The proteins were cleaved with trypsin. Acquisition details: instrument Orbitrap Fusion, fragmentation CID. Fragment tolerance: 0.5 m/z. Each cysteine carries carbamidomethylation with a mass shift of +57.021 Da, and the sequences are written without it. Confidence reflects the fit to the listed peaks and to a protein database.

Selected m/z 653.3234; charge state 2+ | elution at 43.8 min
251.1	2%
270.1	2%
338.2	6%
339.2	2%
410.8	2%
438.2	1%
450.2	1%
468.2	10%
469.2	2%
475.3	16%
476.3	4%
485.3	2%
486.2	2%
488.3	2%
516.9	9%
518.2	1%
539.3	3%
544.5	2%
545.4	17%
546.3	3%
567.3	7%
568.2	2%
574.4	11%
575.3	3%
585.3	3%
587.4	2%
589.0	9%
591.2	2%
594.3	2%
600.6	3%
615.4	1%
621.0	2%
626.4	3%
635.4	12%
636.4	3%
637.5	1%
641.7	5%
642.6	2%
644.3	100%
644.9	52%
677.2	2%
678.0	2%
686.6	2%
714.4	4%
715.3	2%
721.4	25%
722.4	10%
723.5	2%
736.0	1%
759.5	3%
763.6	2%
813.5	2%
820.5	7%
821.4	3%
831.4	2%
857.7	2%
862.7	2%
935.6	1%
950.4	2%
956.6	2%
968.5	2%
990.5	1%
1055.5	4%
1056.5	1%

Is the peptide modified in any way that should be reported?
No, there is none to report.

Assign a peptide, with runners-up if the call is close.
ESGPDVFVHYR - very strong, 99%

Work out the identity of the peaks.
338.2 → y2+
468.2 → b5-H2O+
469.2 → b5-H2O+ 13C
475.3 → y3+
476.3 → y3+ 13C
516.9 → y8++
545.4 → y9++
567.3 → b6-H2O+
568.2 → b6-H2O+ 13C
574.4 → y4+
575.3 → y4+ 13C
585.3 → b6+
589.0 → y10++
644.3 → precursor-H2O++
714.4 → b7-H2O+
715.3 → b7-H2O+ 13C
721.4 → y5+
722.4 → y5+ 13C
820.5 → y6+
821.4 → y6+ 13C
968.5 → b9+

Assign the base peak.
The ion precursor-H2O++ accounts for m/z 644.3: the whole peptide after loss of water.

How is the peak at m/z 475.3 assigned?
m/z 475.3, ion y3+, the last 3 residues (HYR), charge 1+.

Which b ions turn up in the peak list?
b6 and b9.

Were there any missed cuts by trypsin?
None present.